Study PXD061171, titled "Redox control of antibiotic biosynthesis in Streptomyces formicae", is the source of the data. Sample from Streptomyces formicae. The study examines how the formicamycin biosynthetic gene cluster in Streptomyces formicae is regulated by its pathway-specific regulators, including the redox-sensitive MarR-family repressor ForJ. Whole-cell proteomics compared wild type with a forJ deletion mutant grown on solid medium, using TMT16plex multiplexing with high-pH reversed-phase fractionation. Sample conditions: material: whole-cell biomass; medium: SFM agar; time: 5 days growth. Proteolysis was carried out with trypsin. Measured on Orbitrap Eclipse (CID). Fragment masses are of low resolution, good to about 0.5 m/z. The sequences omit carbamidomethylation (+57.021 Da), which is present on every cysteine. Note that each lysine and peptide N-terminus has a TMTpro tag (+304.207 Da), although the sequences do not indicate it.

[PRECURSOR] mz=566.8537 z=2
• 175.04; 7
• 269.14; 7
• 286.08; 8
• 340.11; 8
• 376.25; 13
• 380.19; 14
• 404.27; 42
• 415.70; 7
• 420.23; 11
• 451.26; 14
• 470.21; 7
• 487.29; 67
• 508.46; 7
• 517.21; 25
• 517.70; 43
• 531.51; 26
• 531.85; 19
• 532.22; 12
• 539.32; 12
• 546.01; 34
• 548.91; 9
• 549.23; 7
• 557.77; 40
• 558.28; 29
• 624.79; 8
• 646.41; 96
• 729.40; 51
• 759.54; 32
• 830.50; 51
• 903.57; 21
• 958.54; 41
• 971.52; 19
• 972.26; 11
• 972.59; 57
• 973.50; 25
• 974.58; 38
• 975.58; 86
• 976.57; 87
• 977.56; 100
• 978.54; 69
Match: VLELAQR
Match confidence: firm, 99%
Modifications: only the fixed ones
Chemical formula: C44[13C]7H90N12[15N]2O14
Theoretical neutral mass: 1131.6936 Da
Precursor error: -0.7 ppm
Matched intensity: 38%
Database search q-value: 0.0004
Peak annotations:
  175.04 y1 +R
  487.29 y4 +LAQ
  729.40 y6 +LE
  404.27 b1 +V
  517.21 b2 +L
  646.41 b3 +E
  759.54 b4 +L
  830.50 b5 +A
  958.54 b6 +Q
  286.08 y2-NH3
  470.21 y4-NH3
  376.25 a1
  557.77 precursor-H2O++